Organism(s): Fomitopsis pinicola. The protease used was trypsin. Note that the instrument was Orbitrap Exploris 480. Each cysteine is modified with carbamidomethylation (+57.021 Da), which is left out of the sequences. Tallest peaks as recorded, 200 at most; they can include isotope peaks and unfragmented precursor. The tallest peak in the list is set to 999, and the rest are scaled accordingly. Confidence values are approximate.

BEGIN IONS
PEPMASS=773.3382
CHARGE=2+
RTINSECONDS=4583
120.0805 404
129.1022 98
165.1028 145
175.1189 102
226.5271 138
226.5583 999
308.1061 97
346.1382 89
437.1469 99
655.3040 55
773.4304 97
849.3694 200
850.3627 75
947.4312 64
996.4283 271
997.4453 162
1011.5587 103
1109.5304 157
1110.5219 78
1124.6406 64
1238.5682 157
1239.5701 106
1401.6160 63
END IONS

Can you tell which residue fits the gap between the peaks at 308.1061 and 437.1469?
Observed 129.0408, residue mass 129.0426, matched to glutamate (E).

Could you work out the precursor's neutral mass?
It is 1544.662 Da, since (m/z − 1.00728) × 2 gives that value.

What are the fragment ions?
- 175.1189: y1
- 849.3694: y6
- 996.4283: y7
- 1109.5304: y8
- 1238.5682: y9
- 308.1061: b2
- 437.1469: b3
- 120.0805: F immonium
- 1239.5701: y9 M+1

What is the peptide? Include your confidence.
{"FCELFTEEEWR": 0.99}

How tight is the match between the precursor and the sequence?
That is an error of +0.8 ppm, since the calculated m/z is 773.3376.

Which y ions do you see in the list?
y1, y6, y7, y8 and y9.

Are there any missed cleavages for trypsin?
There are none.

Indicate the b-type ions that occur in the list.
b2 and b3.